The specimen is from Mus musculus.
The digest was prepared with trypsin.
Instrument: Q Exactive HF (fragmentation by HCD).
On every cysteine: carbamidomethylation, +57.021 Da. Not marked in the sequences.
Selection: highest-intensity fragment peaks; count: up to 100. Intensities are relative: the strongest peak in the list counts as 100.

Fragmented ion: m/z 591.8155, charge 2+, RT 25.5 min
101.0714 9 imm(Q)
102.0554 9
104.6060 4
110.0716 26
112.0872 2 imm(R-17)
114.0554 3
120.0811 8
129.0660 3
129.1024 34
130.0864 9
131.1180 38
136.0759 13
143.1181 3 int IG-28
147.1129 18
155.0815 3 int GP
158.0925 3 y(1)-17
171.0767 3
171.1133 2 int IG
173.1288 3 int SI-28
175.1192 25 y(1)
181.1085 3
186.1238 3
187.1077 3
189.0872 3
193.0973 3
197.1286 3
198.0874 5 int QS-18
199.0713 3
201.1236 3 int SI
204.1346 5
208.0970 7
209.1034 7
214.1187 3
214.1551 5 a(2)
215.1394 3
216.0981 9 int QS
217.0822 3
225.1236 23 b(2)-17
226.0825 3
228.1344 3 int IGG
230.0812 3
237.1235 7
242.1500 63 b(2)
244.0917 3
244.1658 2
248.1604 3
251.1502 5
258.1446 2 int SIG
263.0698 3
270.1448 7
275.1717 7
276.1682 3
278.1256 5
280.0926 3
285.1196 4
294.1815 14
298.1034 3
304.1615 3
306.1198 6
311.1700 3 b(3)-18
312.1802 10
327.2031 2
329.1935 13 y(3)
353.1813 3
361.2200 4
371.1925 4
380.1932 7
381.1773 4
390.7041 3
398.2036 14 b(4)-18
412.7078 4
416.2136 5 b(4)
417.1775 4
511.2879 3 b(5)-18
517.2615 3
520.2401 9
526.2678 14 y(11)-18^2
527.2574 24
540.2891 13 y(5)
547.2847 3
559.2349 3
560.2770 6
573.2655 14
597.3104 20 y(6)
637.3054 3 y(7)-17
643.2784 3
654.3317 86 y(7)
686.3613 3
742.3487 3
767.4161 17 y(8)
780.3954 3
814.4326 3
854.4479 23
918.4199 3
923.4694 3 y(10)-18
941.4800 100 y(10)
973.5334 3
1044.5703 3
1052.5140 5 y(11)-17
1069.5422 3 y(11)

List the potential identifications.
- IQSSIGGPNPGR [confident, 99%]

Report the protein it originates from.
NHL repeat-containing protein 2 (Nhlrc2, Q8BZW8), residues 257 to 268.

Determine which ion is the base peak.
The annotation at m/z 941.4800 is y(10), which stands for the last 10 residues (SSIGGPNPGR), charge 1+.

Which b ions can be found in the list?
b2 and b4.

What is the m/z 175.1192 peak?
m/z 175.1192 is due to y(1), that is, the last residue (R), charge 1+.